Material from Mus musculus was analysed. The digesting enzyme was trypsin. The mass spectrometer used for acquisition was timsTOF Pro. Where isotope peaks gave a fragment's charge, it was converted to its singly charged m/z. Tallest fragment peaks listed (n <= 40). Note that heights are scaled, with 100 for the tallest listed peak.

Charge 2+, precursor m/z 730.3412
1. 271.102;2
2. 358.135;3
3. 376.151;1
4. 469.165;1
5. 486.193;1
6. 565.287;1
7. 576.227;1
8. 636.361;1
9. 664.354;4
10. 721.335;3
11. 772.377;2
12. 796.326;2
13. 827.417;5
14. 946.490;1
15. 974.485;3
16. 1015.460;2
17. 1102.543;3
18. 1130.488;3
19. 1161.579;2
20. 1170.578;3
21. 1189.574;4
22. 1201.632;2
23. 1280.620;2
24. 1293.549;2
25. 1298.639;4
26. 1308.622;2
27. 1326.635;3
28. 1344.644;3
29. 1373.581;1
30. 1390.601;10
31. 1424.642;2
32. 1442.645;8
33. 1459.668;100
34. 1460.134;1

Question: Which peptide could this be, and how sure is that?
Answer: RGFGFVYFQSHD, 0.99

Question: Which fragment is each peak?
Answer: y2 = 271.102; y3 = 358.135; y4-NH3 = 469.165; y4 = 486.193; b5 = 565.287; a6 = 636.361; b6 = 664.354; parent-H2O++ = 721.335; y6 = 796.326; b7 = 827.417; a8 = 946.490; b8 = 974.485; b9 = 1102.543; a10 = 1161.579; b10 = 1189.574; a11 = 1298.639; b11-H2O = 1308.622; b11 = 1326.635; parent = 1459.668

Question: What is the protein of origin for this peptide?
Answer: Heterogeneous nuclear ribonucleoprotein A0 (Hnrnpa0, Q9CX86), residues 139 to 150.

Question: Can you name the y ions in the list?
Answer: y2, y3, y4 and y6.